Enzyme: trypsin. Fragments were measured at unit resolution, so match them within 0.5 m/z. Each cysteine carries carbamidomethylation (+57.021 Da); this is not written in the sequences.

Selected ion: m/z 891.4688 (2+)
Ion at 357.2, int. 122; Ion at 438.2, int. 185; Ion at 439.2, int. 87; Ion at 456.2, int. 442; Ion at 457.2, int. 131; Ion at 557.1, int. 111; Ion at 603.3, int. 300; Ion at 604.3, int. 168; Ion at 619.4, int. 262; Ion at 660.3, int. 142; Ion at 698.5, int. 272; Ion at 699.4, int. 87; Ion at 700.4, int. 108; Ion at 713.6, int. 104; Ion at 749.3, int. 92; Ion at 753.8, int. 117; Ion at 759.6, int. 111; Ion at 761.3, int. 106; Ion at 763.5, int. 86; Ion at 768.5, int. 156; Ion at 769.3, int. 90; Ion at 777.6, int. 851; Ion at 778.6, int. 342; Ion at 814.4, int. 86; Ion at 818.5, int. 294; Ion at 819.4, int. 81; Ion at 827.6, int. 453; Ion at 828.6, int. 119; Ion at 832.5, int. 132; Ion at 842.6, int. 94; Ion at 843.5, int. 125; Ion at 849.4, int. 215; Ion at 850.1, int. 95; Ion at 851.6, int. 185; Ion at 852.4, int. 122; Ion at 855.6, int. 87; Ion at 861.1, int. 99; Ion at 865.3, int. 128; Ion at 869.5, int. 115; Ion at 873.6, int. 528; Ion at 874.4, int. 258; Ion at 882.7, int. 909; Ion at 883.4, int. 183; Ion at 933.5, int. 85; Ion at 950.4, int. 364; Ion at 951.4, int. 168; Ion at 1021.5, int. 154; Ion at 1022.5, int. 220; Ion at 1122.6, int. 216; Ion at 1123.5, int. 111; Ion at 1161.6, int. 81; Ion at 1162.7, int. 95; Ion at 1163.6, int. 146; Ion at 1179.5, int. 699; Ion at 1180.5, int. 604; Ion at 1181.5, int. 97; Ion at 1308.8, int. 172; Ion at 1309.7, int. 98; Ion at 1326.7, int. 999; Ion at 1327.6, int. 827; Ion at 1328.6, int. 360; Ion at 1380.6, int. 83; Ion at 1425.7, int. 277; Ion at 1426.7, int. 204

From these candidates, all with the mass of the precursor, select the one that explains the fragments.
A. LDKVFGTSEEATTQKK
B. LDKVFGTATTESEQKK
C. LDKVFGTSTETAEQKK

LDKVFGTATTESEQKK, option B. Series b and y, matched ions: 13 for A, 19 for B and 13 for C.

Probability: 99%
Ion assignments: 357.2 = b3+ | 438.2 = b4-H2O+ | 456.2 = b4+ | 457.2 = b4+ 13C | 603.3 = b5+ | 619.4 = y5+ | 660.3 = b6+ | 713.6 = y13++ | 761.3 = b7+ | 777.6 = y14++ | 814.4 = b8-H2O+ | 818.5 = b15++ | 832.5 = b8+ | 849.4 = y7+ | 882.7 = precursor-H2O++ | 933.5 = b9+ | 950.4 = y8+ | 951.4 = y8+ 13C | 1021.5 = y9+ | 1122.6 = y10+ | 1123.5 = y10+ 13C | 1163.6 = b11+ | 1179.5 = y11+ | 1180.5 = y11+ 13C | 1326.7 = y12+ | 1327.6 = y12+ 13C | 1425.7 = y13+ | 1426.7 = y13+ 13C